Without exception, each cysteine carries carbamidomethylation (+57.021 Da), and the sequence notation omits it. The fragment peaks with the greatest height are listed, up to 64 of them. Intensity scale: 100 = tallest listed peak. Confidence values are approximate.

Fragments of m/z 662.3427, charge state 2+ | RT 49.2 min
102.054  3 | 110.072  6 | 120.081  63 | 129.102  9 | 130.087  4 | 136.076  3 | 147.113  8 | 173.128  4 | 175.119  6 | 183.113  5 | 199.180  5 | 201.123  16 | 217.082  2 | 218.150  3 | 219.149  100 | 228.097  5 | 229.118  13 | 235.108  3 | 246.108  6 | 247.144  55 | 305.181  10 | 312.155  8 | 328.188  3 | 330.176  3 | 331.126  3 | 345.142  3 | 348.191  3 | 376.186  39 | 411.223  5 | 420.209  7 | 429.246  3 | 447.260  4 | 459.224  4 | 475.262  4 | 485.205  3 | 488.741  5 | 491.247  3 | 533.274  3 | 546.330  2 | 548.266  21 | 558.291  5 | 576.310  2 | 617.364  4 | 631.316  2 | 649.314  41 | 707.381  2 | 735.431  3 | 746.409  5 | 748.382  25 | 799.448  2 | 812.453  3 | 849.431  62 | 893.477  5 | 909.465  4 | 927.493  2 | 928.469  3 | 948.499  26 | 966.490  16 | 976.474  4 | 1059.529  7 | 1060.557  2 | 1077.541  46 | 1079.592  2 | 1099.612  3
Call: FVEVTVTGADSAK
Certainty: 0.99
Mods: none
Calculated monoisotopic mass: 1322.6718 Da
Matched intensity: 79%
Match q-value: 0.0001
Protein: Arginine biosynthesis bifunctional protein ArgJ (argJ, A0ABX6EEW3)
Measured neutral mass: 1322.671 Da
Stretches of unproven order: F1-V2
Ion assignments: 102.054 E immonium | 120.081 F immonium | 129.102 y1-H2O | 130.087 y1-NH3 | 147.113 y1 | 201.123 y2-NH3 | 218.150 y2 | 219.149 a2 | 229.118 internal-VE | 247.144 b2 | 305.181 y3 | 328.188 internal-VEV | 331.126 internal-GADS | 345.142 internal-TGAD | 348.191 a3 | 376.186 b3 | 420.209 y4 | 491.247 y5 | 548.266 y6 | 558.291 b5-H2O | 649.314 y7 | 748.382 y8 | 849.431 y9 | 948.499 y10 | 1059.529 y11-H2O | 1077.541 y11

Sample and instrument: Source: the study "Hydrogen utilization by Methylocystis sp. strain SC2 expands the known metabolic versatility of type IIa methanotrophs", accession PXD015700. The sample was taken from Methylocystis hydrogenophila. Sample conditions: strain: SC2; material: cells. Enzyme used for proteolysis: trypsin. The peptides were measured on Q Exactive.